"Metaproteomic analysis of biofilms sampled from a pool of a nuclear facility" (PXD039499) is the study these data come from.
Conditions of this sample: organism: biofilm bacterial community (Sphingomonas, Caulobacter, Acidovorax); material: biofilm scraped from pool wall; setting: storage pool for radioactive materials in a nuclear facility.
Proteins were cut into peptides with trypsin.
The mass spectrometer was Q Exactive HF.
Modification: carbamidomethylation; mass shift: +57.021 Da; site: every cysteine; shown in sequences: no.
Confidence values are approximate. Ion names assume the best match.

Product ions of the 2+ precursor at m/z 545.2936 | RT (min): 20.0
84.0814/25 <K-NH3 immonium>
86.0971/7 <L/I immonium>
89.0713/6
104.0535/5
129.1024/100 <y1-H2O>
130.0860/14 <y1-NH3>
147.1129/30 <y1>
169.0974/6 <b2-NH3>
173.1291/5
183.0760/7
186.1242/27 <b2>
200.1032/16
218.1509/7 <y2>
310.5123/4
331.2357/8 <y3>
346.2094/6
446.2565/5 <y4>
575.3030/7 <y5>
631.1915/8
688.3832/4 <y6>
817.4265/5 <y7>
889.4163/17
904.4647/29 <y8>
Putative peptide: GKSEIEDLAK - 75% / GKSEIEDIAK - 20%
Mass alone cannot separate the I and L versions.
Observed mass: 1088.573 Da